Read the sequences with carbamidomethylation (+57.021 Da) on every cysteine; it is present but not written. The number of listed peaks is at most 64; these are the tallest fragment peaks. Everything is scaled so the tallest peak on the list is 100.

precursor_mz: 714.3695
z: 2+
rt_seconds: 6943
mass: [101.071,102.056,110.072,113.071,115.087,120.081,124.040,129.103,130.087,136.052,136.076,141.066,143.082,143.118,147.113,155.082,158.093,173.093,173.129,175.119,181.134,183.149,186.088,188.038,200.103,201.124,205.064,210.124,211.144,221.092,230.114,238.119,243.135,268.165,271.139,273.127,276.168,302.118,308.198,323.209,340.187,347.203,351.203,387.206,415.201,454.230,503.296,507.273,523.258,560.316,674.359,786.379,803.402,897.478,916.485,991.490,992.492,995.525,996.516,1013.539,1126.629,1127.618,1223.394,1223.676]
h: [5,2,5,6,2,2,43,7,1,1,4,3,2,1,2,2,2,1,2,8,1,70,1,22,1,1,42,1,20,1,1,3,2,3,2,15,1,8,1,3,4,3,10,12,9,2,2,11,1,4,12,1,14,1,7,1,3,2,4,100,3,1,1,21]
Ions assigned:
102.056,immonium E
141.066,b2-CH4SO
155.082,internal AT-H2O
158.093,y1-NH3
173.093,internal AT
175.119,y1
183.149,internal PL-CO
205.064,b2
211.144,internal PL
238.119,b3-CH4SO
243.135,internal LE
276.168,y2
302.118,b3
308.198,internal PLP
340.187,internal PLE
347.203,y3
351.203,b4-CH4SO
387.206,a4
415.201,b4
454.230,internal PLEN
503.296,y5
507.273,y10 2+
560.316,y6
674.359,y7
786.379,y8-NH3
803.402,y8
916.485,y9
995.525,y10-H2O
996.516,y10-NH3
1013.539,y10
1126.629,y11
1223.676,y12
Sequence: GM[Oxidation]PLPLENGGVATR
Match confidence: confident, 99%
Other possibilities: none found
Chemical formula: C60H102N18O20S
Mass error: +0.4 ppm
Explained intensity: 72%
Bond coverage: 11 of 13
Source protein: 3-beta hydroxysteroid dehydrogenase/isomerase family protein (L490_4997, A0ABR4RFC8)
Residues: 221-234
Organism: Bordetella bronchiseptica
Measured neutral mass: 1426.724 Da

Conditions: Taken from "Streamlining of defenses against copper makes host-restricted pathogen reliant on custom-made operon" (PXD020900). Biological source: Bordetella bronchiseptica. The enzyme used for digestion was trypsin. Instrument of acquisition: Q Exactive.